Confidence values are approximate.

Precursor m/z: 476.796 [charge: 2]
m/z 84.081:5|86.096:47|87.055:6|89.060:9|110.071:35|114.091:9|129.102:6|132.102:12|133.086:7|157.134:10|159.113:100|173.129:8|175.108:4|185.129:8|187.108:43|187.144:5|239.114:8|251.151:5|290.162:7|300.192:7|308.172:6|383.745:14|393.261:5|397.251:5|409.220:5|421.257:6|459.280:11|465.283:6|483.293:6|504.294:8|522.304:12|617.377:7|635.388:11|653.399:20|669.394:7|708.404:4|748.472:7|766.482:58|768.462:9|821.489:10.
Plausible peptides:
1) SVLGLHTLL (firm, 99%)
Modified residues: none; Molecular formula: C44H77N11O12; Intensity explained: 75%; Protein's organism: Homo sapiens; Neutral mass: 951.577 Da; Order taken from the database: S1-V2, G4-L5, H6-T7
Fragment annotation:
m/z 84.081:5 ?|86.096:47 imm. L/I|87.055:6 ?|89.060:9 ?|110.071:35 imm. H|114.091:9 y1-H2O|129.102:6 ?|132.102:12 y1|133.086:7 ?|157.134:10 ?|159.113:100 a2|173.129:8 ?|175.108:4 ?|185.129:8 ?|187.108:43 b2|187.144:5 ?|239.114:8 internal HT|251.151:5 internal LH|290.162:7 ?|300.192:7 b3|308.172:6 internal GLH|383.745:14 y7^2|393.261:5 ?|397.251:5 ?|409.220:5 internal GLHT|421.257:6 internal LGLH|459.280:11 ?|465.283:6 y4-H2O|483.293:6 y4|504.294:8 ?|522.304:12 ?|617.377:7 ?|635.388:11 y6-H2O|653.399:20 y6|669.394:7 ?|708.404:4 b7|748.472:7 y7-H2O|766.482:58 y7|768.462:9 ?|821.489:10 b8.

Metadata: The material is from Homo sapiens. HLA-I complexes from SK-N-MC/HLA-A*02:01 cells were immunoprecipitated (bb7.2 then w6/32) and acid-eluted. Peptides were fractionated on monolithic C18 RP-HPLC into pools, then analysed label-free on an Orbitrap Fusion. Data were acquired on peptides that had not been treated with a protease. Fragmentation by HCD; spectra measured on Orbitrap Fusion.